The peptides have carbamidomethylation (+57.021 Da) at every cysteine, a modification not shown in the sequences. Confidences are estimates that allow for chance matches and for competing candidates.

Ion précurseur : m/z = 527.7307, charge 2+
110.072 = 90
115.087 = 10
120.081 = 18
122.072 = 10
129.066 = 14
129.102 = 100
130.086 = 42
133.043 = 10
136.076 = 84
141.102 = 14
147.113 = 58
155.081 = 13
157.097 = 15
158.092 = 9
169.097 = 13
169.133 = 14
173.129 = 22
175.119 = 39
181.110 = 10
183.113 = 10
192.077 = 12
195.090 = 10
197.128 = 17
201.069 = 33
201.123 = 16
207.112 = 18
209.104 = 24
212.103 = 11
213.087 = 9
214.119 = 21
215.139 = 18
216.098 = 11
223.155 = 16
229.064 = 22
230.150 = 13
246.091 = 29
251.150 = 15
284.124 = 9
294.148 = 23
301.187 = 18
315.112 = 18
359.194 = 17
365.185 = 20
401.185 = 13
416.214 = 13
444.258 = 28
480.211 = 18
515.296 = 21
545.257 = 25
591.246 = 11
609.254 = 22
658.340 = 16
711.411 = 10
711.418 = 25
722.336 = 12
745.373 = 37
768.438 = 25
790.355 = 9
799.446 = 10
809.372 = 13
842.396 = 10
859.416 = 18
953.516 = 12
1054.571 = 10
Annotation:
* 129.10 = y_1-H2O+
* 130.09 = y_1-NH3+
* 147.11 = y_1+
* 229.06 = b_2-NH3+
* 230.15 = y_2-CH4SO+
* 246.09 = b_2+
* 294.15 = y_2+
* 301.19 = y_3-CH4SO+
* 315.11 = b_3-H2O+
* 365.19 = y_3+
* 416.21 = y_4-CH4SO+
* 480.21 = y_4+
* 545.26 = y_5-CH4SO+
* 591.25 = y_5-H2O+
* 609.25 = y_5+
* 658.34 = y_6-CH4SO+
* 722.34 = y_6+
* 745.37 = y_7-CH4SO+
* 809.37 = y_7+
* 859.42 = y_8-CH4SO+
Candidate sequences: {"MNSLEDAM[Oxidation]K": "99%"}
Chemical formula: C41H71N11O17S2
Theoretical neutral mass: 1053.4471 Da
Precursor mass error: -0.2 ppm
Bond coverage: 7 of 8
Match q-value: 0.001
Species: Spodoptera frugiperda
Order taken from the database: M1-N2

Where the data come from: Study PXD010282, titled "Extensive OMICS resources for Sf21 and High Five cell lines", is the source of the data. The study covers Spodoptera frugiperda and Trichoplusia ni. Conditions of this sample: strain: Sf21; material: cells; extract: tryptic peptides, high pH reversed-phase prefractionated; method: MaxQuant Andromeda peak list, HCD FTMS. Protease: trypsin. Fragments with a clear isotope pattern were recalculated as singly charged ions.